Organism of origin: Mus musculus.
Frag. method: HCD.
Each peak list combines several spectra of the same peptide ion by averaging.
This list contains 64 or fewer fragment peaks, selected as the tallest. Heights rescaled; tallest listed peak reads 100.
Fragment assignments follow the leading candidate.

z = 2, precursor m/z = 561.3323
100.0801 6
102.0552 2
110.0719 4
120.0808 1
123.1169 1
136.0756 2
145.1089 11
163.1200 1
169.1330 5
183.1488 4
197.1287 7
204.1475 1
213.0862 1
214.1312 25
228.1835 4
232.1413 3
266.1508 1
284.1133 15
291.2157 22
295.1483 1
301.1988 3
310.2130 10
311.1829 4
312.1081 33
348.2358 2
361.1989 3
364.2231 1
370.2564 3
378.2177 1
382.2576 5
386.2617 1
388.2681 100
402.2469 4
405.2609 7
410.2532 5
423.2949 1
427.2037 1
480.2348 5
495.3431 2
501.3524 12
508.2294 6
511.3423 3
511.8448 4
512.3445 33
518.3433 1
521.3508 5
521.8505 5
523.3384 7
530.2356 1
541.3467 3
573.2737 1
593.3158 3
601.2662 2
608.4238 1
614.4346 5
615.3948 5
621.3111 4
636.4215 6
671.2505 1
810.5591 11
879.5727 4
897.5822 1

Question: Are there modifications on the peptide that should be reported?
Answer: Yes: an iTRAQ 4-plex tag on the N-terminus, phosphorylation on S1 and an iTRAQ 4-plex tag on K7.

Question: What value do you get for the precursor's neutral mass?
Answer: Computed: 1120.650 Da. Method: (m/z − 1.00728) × 2.

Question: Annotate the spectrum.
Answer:
cleaved tag: 145.1089
int PV-CO: 169.1330
int PV: 197.1287
a1: 284.1133
y1: 291.2157
int PVL: 310.2130
b2-H3PO4: 311.1829
b1: 312.1081
y2-H2O: 370.2564
y2: 388.2681
b3-H3PO4: 410.2532
int PVLL: 423.2949
a3: 480.2348
y3: 501.3524
b3: 508.2294
prec-H3PO4++: 512.3445
b4-H3PO4: 523.3384
a4: 593.3158
y4: 614.4346
b4: 621.3111
b5-H3PO4: 636.4215
y6: 810.5591

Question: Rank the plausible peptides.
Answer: [iTRAQ4plex]-S[Phospho]PVLLPK[iTRAQ4plex]
Estimated confidence: confident, 99%

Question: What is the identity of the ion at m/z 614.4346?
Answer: Identity of m/z 614.4346: y4 - the last 4 residues (LLPK), charge 1+.

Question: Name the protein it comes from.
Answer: Protein bicaudal D homolog 2 (Bicd2, Q921C5), residues 578 to 584.

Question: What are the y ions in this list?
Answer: y1, y2, y3, y4 and y6.